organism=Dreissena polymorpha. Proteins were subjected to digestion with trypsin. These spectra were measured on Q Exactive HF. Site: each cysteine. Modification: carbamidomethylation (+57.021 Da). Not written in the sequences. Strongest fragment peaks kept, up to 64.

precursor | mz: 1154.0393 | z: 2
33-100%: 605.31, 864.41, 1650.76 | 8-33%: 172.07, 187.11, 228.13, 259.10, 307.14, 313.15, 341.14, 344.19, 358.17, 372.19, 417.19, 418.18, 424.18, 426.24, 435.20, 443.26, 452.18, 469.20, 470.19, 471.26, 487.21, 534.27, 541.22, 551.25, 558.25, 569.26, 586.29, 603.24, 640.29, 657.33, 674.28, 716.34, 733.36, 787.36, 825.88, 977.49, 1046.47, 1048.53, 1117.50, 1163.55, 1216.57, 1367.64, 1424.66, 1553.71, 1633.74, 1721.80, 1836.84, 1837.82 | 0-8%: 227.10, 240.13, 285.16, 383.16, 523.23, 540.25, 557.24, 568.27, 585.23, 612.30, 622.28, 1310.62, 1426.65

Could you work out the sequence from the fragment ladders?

The precursor is at m/z 1154.0393, its charge is 2+, and its neutral mass is 2306.064 Da.

Beginning at water plus a proton (19.018), read the y ions from the C-terminus:
y2 307.14: +288.12 = a gap that could be C(+57.02) + K
y3 435.20: +128.06 = Q
y4 534.27: +99.07 = V
y5 605.31: +71.04 = A
y6 733.36: +128.05 = Q
y7 864.41: +131.05 = M
y8 977.49: +113.08 = L/I
y9 1048.53: +71.04 = A
y10 1163.55: +115.02 = D
y11 1310.62: +147.07 = F
y12 1367.64: +57.02 = G
y13 1424.66: +57.02 = G
y14 1553.71: +129.05 = E
y15 1650.76: +97.05 = P
y16 1721.80: +71.04 = A
y17 1836.84: +115.04 = D
Subtracting the last y ion from MH+: 470.23 = an unresolved gap

From a start of one proton (1.007), the b ions read from the N-terminal end:
b2 187.11: +186.10 = a gap that could be S + V
b4 358.17: +171.06 = a gap that could be G + N
b5 471.26: +113.09 = L/I
b6 586.29: +115.03 = D
b7 657.33: +71.04 = A

So far the sequence reads {186.10}{171.06}LDAPEGGFDALMQAVQ{288.12}, with masses in place of the unread parts. L is written for L/I.

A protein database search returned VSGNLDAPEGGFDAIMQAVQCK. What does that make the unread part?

Gap 186.10 -> VS (186.100)
Gap 171.06 -> GN (171.064)
Gap 288.12 -> C(cam)K (288.126)
The peptide's calculated mass is 2306.067 Da.

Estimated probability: 0.99
Fragment ions: {"int(GN)": 172.07, "b2": 187.11, "int(PE)": 227.10, "int(NL)": 228.13, "int(SGN)": 259.10, "int(GNL)": 285.16, "y2": 307.14, "b4-NH3": 341.14, "b4": 358.17, "int(SGNL)": 372.19, "y3-H2O": 417.19, "y3-NH3": 418.18, "y3": 435.20, "a5": 443.26, "b5": 471.26, "y4": 534.27, "b6-H2O": 568.27, "b6-NH3": 569.26, "b6": 586.29, "int(PEGGFD)": 603.24, "y5": 605.31, "b7-NH3": 640.29, "b7": 657.33, "y6-NH3": 716.34, "y6": 733.36, "y15 2+": 825.88, "y7": 864.41, "y8": 977.49, "y9": 1048.53, "y10": 1163.55, "y11": 1310.62, "y12": 1367.64, "y13": 1424.66, "b15-NH3": 1426.65, "y14": 1553.71, "y15-NH3": 1633.74, "y15": 1650.76, "y16": 1721.80, "y17": 1836.84}